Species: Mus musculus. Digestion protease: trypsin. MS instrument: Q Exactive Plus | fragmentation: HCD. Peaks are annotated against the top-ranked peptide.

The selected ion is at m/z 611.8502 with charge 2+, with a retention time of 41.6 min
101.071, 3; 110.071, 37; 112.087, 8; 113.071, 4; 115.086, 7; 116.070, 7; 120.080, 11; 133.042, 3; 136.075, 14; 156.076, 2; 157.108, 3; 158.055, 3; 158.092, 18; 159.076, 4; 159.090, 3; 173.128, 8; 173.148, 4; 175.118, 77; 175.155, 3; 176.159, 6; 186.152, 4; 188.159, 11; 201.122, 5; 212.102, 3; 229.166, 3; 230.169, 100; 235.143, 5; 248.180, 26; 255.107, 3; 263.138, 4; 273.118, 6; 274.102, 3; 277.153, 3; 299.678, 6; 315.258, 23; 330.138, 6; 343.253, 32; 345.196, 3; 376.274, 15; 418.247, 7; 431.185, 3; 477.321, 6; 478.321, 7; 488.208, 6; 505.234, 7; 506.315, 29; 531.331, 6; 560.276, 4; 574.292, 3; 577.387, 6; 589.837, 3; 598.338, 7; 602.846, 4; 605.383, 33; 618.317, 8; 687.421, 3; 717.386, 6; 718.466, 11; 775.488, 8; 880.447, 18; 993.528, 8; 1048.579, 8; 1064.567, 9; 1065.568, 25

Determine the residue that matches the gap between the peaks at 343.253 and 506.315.
The gap is 163.062, which matches tyrosine (Y), residue mass 163.063.

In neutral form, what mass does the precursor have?
1221.686 Da = 2 × (m/z − 1.00728).

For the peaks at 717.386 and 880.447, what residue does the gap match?
The difference is 163.061, which corresponds to tyrosine (Y), residue mass 163.063.

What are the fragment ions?
112.087 is imm(R-NH3) | 136.075 is imm(Y) | 157.108 is y1-H2O | 158.092 is y1-NH3 | 159.076 is internal GT | 175.118 is y1 | 230.169 is tag ion | 235.143 is internal YV-CO | 263.138 is internal YV | 273.118 is y2-NH3 | 274.102 is internal TGD | 315.258 is a1 | 330.138 is y3-NH3 | 343.253 is b1 | 431.185 is y4-NH3 | 478.321 is a2 | 488.208 is y5-NH3 | 505.234 is y5 | 506.315 is b2 | 577.387 is a3 | 602.846 is parent-H2O++ | 605.383 is b3 | 618.317 is y6 | 717.386 is y7 | 718.466 is b4 | 775.488 is b5 | 880.447 is y8 | 1048.579 is b8

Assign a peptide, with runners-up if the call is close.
{"[TMT6plex]-LYVIGTGDR": "near certain, 99%"}

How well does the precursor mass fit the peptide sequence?
From the calculated m/z, 611.8533, an error of -5.1 ppm follows.

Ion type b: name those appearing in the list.
b1, b2, b3, b4, b5 and b8.